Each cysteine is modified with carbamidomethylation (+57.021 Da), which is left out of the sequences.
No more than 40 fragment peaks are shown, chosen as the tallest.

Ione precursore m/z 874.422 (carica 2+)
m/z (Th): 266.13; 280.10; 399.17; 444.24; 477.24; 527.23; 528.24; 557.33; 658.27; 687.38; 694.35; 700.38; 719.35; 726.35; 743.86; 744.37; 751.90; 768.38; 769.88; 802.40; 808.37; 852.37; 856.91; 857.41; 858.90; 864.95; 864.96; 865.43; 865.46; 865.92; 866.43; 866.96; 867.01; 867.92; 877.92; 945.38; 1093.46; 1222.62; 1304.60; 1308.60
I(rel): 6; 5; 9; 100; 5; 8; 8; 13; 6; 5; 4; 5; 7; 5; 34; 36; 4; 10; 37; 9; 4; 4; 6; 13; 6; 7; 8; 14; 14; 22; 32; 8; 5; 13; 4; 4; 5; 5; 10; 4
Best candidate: FNHQMGETFVLPEAK (99%)
Modifications: none
Elemental formula: C79H118N20O23S
Intensity explained: 59%
Bond coverage: 7 of 14
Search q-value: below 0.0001
Neutral mass: 1746.829 Da
Order not fixed by the main ion series: F1-N2, G6-T8, F9-V10, P12-K15
Assignments:
mz,ion
266.13,internal HQ
399.17,b3
444.24,y4
527.23,b4
557.33,y5
658.27,b5
743.86,y13++
744.37,y13++ M+1
865.43,prec-H2O++
865.92,prec-NH3++
866.43,prec-NH3++ M+1
945.38,b8
1304.60,b11

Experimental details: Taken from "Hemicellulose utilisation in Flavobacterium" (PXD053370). The biological source of the sample is Flavobacterium sp. F52. The sample: material: whole cells; medium: minimal A medium with glucose. Proteolysis: trypsin. Instrument of acquisition: Orbitrap Fusion.